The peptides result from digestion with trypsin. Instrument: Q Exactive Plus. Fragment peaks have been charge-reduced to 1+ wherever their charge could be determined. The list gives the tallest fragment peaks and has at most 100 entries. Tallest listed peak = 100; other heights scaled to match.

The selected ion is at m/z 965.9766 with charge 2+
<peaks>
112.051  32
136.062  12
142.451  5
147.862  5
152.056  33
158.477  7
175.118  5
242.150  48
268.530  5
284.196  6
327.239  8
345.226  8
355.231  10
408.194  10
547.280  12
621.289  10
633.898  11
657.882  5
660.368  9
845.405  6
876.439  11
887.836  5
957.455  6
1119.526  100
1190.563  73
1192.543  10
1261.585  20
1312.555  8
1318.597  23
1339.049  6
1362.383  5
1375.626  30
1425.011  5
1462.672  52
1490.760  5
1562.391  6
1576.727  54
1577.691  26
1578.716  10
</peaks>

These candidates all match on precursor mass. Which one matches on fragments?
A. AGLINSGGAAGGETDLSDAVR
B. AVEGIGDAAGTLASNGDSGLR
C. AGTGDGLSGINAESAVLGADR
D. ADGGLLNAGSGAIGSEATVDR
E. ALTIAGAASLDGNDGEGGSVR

Best fit: A
Matched b and y fragment ions: 14 for A, 3 for B, 1 for C, 1 for D and 1 for E.

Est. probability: 99%
Explained peaks: 175.118 is y1, 345.226 is y3, 547.280 is y5, 660.368 is y6, 876.439 is y8, 1119.526 is y11, 1190.563 is y12, 1261.585 is y13, 1375.626 is y15, 1462.672 is y16, 1576.727 is y17, 845.405 is y18++, 242.150 is b3, 355.231 is b4, 327.239 is a4, 957.455 is prec-NH3++, 284.196 is int GLI